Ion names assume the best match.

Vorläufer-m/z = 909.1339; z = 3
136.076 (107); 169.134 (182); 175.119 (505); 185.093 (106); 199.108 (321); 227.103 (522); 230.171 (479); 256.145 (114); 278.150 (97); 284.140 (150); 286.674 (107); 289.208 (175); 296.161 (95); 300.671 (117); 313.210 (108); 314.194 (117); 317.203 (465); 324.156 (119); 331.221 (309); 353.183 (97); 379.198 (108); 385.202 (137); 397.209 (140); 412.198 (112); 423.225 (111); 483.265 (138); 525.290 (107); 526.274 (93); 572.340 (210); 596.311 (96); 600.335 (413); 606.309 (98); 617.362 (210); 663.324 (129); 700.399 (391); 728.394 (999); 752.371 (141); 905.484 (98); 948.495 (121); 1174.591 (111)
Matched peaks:
ion	m/z
y1	175.119
y2	331.221
y6++	385.202
y8++	483.265
y10++	596.311
b1	317.203
b3	600.335
b4	728.394
y2-H2O	313.210
y2-NH3	314.194
y4-H2O	525.290
y4-NH3	526.274
y6-NH3	752.371
y8-NH3	948.495
y10-NH3	1174.591
a1	289.208
a3	572.340
a4	700.399
int(PS)	185.093
int(PT)	199.108
int(PE)	227.103
int(PW-CO)	256.145
int(PPT-H2O)	278.150
int(PW)	284.140
int(PPT)	296.161
int(PEP)	324.156
int(PPTT)	397.209
int(PWQ)	412.198
int(PEPV)	423.225
int(PWQPP)	606.309
cleaved tag	230.171
Interpretation: [TMT6plex]-SPWQPPTTPSPEPEPVPEPDRR - fairly confident, 90%
Mods: a TMT 6/10/11-plex tag on the N-terminus
Chemical formula: C119[13C]4H186N31[15N]O38
Precursor error: +3.2 ppm
Explained intensity: 86%
Cleavages seen: 8 of 21
From protein: Protein-glutamine gamma-glutamyltransferase K (Tgm1, A0A0R4J293)
Location: 14-35

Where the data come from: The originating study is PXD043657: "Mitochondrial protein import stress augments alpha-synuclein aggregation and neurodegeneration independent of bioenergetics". This one is from Mus musculus. Digestion enzyme: trypsin. Analysis was carried out on Orbitrap Fusion Lumos.